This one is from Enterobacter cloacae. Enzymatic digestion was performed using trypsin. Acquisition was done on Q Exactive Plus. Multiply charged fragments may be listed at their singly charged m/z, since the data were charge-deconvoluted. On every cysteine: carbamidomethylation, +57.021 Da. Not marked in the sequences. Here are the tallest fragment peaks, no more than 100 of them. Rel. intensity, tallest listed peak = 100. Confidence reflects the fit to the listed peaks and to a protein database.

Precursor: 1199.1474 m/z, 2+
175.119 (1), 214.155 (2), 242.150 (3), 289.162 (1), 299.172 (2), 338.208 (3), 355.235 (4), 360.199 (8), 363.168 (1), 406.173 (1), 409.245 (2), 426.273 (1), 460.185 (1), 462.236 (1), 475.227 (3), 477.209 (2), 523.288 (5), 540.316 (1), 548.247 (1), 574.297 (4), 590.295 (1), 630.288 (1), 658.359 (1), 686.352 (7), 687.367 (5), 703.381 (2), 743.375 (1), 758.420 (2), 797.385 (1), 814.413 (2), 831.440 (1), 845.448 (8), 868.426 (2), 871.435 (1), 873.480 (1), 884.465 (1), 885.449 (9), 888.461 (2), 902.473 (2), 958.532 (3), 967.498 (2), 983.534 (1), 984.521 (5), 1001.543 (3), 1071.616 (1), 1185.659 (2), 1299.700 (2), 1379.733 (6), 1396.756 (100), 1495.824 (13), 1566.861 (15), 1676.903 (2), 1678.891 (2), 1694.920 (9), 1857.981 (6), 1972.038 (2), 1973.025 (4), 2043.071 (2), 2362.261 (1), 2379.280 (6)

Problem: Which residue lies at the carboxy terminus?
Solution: R (arginine).

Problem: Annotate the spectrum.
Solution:
y(1) 175.119
y(2) 289.162
y(3) 360.199
y(4) 475.227
y(5) 574.297
y(7) 758.420
y(8) 845.448
y(9) 958.532
y(10) 1071.616
y(11) 1185.659
y(12) 1299.700
y(13) 1396.756
y(14) 1495.824
y(15) 1566.861
y(16) 1694.920
y(17) 1857.981
y(18) 1972.038
y(19) 2043.071
b(2) 242.150
b(3) 355.235
b(4) 426.273
b(5) 540.316
b(6) 703.381
b(7) 831.440
b(8) 902.473
b(9) 1001.543
y(13)-NH3 1379.733
y(16)-H2O 1676.903
b(3)-NH3 338.208
b(4)-NH3 409.245
b(5)-NH3 523.288
b(6)-NH3 686.352
b(7)-NH3 814.413
b(8)-H2O 884.465
b(8)-NH3 885.449
b(9)-H2O 983.534
b(9)-NH3 984.521
a(2) 214.155
int(LAN) 299.172
int(YQA) 363.168
int(NYQ) 406.173
int(LANY) 462.236
int(ANYQ) 477.209
y(18) iso1 1973.025

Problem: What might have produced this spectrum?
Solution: QLLANYQAVPNNLISAIVDANR
ID confidence: 99%